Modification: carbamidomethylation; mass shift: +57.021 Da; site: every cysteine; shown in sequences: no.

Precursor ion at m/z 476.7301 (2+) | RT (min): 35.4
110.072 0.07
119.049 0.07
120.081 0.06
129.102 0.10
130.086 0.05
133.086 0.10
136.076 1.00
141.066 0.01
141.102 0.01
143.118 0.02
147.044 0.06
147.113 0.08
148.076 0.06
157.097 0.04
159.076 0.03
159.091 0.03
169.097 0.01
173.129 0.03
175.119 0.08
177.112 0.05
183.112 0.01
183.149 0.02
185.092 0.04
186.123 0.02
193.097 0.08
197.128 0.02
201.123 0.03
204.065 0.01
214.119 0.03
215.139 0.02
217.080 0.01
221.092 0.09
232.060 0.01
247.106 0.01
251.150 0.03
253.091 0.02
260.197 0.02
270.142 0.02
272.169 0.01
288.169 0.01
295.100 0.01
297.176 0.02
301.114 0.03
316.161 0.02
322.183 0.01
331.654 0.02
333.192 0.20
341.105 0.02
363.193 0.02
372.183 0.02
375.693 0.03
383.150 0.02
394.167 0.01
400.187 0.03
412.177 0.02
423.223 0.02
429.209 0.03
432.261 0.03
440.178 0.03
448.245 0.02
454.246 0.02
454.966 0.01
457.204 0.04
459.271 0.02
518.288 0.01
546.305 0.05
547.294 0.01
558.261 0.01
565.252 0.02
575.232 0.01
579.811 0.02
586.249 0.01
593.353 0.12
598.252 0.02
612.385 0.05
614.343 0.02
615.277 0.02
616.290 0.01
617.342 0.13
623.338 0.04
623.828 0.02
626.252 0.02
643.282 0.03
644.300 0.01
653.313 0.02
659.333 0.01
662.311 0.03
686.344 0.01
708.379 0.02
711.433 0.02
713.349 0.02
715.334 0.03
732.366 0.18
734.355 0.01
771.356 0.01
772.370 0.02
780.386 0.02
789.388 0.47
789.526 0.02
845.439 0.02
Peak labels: y1 at 147.113, y2 at 333.192, y3 at 432.261, y4 at 546.305, y5 at 617.342, y6 at 732.366, y7 at 789.388, b2 at 221.092, y1-H2O at 129.102, y1-NH3 at 130.086, y6-NH3 at 715.334, y7-NH3 at 772.370, a2 at 193.097, internal NV-CO at 186.123, internal NV at 214.119, internal N[Deamidated]AN at 301.114, imm Y at 136.076, imm W at 159.091
Likeliest peptide: YGN[Deamidated]ANVWK
Certainty: very strong
Modifications: deamidation on N3 | Precursor mass error: +0.6 ppm | Share of listed intensity explained: 55% | Neutral mass: 951.446 Da

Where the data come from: The biological material was derived from Homo sapiens. The proteins underwent trypsin digestion. Fragmented using HCD.